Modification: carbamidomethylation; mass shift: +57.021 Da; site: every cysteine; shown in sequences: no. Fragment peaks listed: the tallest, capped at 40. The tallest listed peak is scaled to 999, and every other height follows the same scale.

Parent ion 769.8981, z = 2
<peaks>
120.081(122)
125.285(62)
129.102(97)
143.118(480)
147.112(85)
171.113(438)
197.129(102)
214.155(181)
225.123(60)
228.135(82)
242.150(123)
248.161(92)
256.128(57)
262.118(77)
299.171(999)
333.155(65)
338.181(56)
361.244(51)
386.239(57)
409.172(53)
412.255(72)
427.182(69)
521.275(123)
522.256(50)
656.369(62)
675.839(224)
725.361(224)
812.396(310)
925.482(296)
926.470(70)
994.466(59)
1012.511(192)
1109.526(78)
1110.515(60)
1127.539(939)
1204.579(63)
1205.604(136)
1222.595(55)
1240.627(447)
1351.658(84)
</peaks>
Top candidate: AVQLN[Deamidated]SLSGFCLTK, high
PTMs: deamidation on N5 | Error: +0.4 ppm | Bonds covered: 11 of 13 | Protein: Adenylosuccinate synthetase (purA, P0A7D6) | Residues: 319-332 | Neutral mass: 1537.782 Da | Order taken from the database: A1-V2, G9-F10
Annotation:
299.171 → b3
1127.539 → y10
143.118 → a2
1240.627 → y11
171.113 → b2
812.396 → y7
925.482 → y8
725.361 → y6
675.839 → y12-H2O^2
1012.511 → y9
214.155 → internal-QL-CO
242.150 → internal-QL
521.275 → y4
120.081 → Imm-F
129.102 → y1-H2O
248.161 → y2
147.112 → y1
1351.658 → y12-NH3
228.135 → internal-VQ
1109.526 → y10-H2O
412.255 → b4
1110.515 → y10-NH3
361.244 → y3

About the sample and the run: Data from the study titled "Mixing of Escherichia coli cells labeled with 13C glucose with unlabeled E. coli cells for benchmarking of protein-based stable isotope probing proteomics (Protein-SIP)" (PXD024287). Derived from Escherichia coli. The sample: strain: K-12; material: cell pellet; medium: M9 minimal medium with glucose. Proteins were subjected to digestion with trypsin. Fragmentation: HCD; instrument: Q Exactive Plus.